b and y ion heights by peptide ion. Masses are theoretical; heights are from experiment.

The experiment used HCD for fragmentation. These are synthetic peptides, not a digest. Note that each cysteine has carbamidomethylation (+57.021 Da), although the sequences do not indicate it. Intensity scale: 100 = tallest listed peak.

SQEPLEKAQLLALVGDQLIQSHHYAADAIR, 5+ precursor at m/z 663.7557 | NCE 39
1) 175.119 (38) y1
2) 216.098 (100) b2
3) 288.203 (4) y2
4) 345.140 (26) b3
5) 359.240 (59) y3
6) 458.735 (17) y8 2+
7) 474.267 (11) y4
8) 506.259 (4) b9 2+
9) 527.265 (15) y9 2+
10) 545.304 (17) y5
11) 555.277 (3) b5
12) 562.801 (6) b10 2+
13) 570.781 (12) y10 2+
14) 616.341 (37) y6
15) 619.343 (4) b11 2+
16) 634.810 (13) y11 2+
17) 654.862 (2) b12 2+
18) 684.320 (6) b6
19) 691.352 (34) y12 2+
20) 747.894 (18) y13 2+
21) 779.405 (61) y7
22) 811.924 (5) y14 2+
23) 812.415 (8) b7
24) 869.437 (5) y15 2+
25) 883.452 (3) b8
26) 897.948 (24) y16 2+
27) 900.477 (2) b24 3+
28) 916.464 (56) y8
29) 947.482 (10) y17 2+
30) 1004.024 (2) y18 2+
31) 1011.511 (4) b9
32) 1039.542 (3) y19 2+
33) 1053.522 (20) y9
34) 1124.595 (4) b10
35) 1140.554 (27) y10
36) 1268.613 (19) y11
37) 1308.716 (2) b12
38) 1381.697 (8) y12

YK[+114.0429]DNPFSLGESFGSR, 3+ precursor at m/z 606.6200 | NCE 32
1) 136.074 (9) immonium Y
2) 175.119 (5) y1
3) 233.624 (1) y4 2+
4) 262.151 (2) y2
5) 318.143 (2) b4 2+
6) 319.172 (9) y3
7) 366.669 (4) b5 2+
8) 406.208 (2) b2
9) 426.714 (5) y8 2+
10) 440.203 (2) b6 2+
11) 466.241 (10) y4
12) 483.719 (7) b7 2+
13) 521.235 (2) b3
14) 553.273 (34) y5
15) 635.278 (48) b4
16) 682.315 (19) y6
17) 732.331 (9) b5
18) 739.337 (100) y7
19) 852.421 (23) y8
20) 879.400 (4) b6
21) 939.453 (57) y9
22) 966.432 (13) b7
23) 1086.521 (2) y10

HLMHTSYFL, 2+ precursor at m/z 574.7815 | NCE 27
1) 132.102 (25) y1
2) 251.150 (13) b2
3) 260.128 (3) b4 2+
4) 279.170 (54) y2
5) 310.652 (12) b5 2+
6) 354.168 (100) b6 2+
7) 382.191 (4) b3
8) 435.700 (68) b7 2+
9) 442.234 (3) y3
10) 509.234 (37) b8 2+
11) 519.250 (9) b4
12) 620.297 (8) b5
13) 707.329 (17) b6
14) 870.393 (58) b7
15) 898.413 (5) y7
16) 1011.497 (5) y8
17) 1017.461 (18) b8

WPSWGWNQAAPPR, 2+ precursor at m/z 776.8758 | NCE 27
1) 272.172 (4) y2
2) 284.139 (8) b2
3) 369.224 (100) y3
4) 371.171 (21) b3
5) 440.262 (17) y4
6) 511.299 (12) y5
7) 557.251 (4) b4
8) 639.357 (8) y6
9) 683.836 (67) y12 2+
10) 753.400 (25) y7
11) 939.480 (12) y8
12) 996.501 (50) y9
13) 1182.580 (17) y10
14) 1184.527 (12) b10
15) 1269.612 (33) y11
16) 1366.665 (12) y12

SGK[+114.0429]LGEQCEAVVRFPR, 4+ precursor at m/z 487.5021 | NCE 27
1) 145.061 (6) b2
2) 175.119 (2) y1
3) 250.645 (3) b4 2+
4) 272.172 (2) y2
5) 337.708 (4) y5 2+
6) 343.677 (6) b6 2+
7) 378.534 (7) y9 3+
8) 387.199 (14) b3
9) 387.243 (5) y6 2+
10) 407.706 (3) b7 2+
11) 421.221 (4) y10 3+
12) 422.761 (27) y7 2+
13) 483.242 (5) y12 3+
14) 487.283 (75) y8 2+
15) 500.283 (14) b4
16) 520.937 (6) y13 3+
17) 557.304 (6) b5
18) 567.298 (100) y9 2+
19) 601.649 (9) y14 3+
20) 620.656 (6) y15 3+
21) 631.327 (45) y10 2+
22) 686.347 (11) b6
23) 686.830 (5) b12 2+
24) 695.848 (8) y11 2+
25) 724.359 (34) y12 2+
26) 780.901 (16) y13 2+
27) 814.405 (3) b7

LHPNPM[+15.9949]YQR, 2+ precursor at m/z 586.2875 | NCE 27
1) 251.150 (76) b2
2) 355.668 (1) y5 2+
3) 461.216 (16) y7 2+
4) 529.745 (10) y8 2+
5) 710.329 (7) y5
6) 824.372 (2) y6
7) 921.425 (100) y7

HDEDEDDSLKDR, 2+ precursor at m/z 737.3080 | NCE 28
1) 175.119 (39) y1
2) 253.093 (100) b2
3) 290.146 (8) y2
4) 382.136 (19) b3
5) 418.241 (7) y3
6) 497.163 (28) b4
7) 531.325 (4) y4
8) 546.744 (2) y9 2+
9) 611.265 (7) y10 2+
10) 618.357 (49) y5
11) 626.205 (15) b5
12) 650.252 (1) b11 2+
13) 668.779 (48) y11 2+
14) 733.384 (39) y6
15) 741.232 (29) b6
16) 848.411 (16) y7
17) 856.259 (35) b7
18) 943.291 (2) b8
19) 977.453 (29) y8
20) 1056.375 (3) b9
21) 1092.480 (29) y9
22) 1184.470 (5) b10
23) 1221.523 (68) y10
24) 1299.497 (21) b11
25) 1336.550 (60) y11

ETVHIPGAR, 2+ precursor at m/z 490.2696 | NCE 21
1) 175.119 (4) y1
2) 231.098 (6) b2
3) 303.178 (2) y3
4) 325.690 (51) y6 2+
5) 330.166 (2) b3
6) 375.224 (34) y7 2+
7) 400.230 (100) y4
8) 425.748 (13) y8 2+
9) 467.225 (26) b4
10) 513.314 (35) y5
11) 580.309 (40) b5
12) 650.373 (28) y6
13) 749.442 (5) y7
14) 805.420 (1) b8

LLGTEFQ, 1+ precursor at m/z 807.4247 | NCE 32
1) 147.076 (79) y1
2) 227.175 (45) b2
3) 284.197 (20) b3
4) 294.145 (100) y2
5) 385.245 (12) b4
6) 423.187 (4) y3
7) 514.287 (18) b5
8) 524.235 (4) y4
9) 581.257 (5) y5
10) 661.356 (6) b6
11) 694.341 (4) y6

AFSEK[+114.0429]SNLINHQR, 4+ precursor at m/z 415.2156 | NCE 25
1) 175.119 (7) y1
2) 219.113 (28) b2
3) 220.622 (4) y3 2+
4) 277.643 (10) y4 2+
5) 303.178 (10) y2
6) 306.145 (3) b3
7) 334.185 (17) y5 2+
8) 390.727 (20) y6 2+
9) 408.558 (7) y9 3+
10) 440.236 (21) y3
11) 447.749 (15) y7 2+
12) 451.573 (4) y10 3+
13) 480.583 (100) y11 3+
14) 491.265 (55) y8 2+
15) 529.606 (24) y12 3+
16) 554.279 (77) y4
17) 612.334 (41) y9 2+
18) 667.363 (22) y5
19) 676.855 (10) y10 2+
20) 678.339 (3) b11 2+
21) 720.371 (13) y11 2+
22) 780.448 (3) y6
23) 981.522 (2) y8

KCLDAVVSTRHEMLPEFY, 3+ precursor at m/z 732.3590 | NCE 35
1) 182.081 (74) y1
2) 289.133 (19) b2
3) 329.150 (74) y2
4) 402.217 (9) b3
5) 517.244 (20) b4
6) 555.245 (30) y4
7) 565.803 (4) b10 2+
8) 588.281 (14) b5
9) 611.290 (6) y9 2+
10) 634.332 (15) b11 2+
11) 687.349 (24) b6
12) 698.854 (60) b12 2+
13) 764.374 (94) b13 2+
14) 786.418 (9) b7
15) 820.916 (100) b14 2+
16) 869.442 (7) b15 2+
17) 933.964 (31) b16 2+
18) 1007.498 (4) b17 2+
19) 1130.599 (3) b10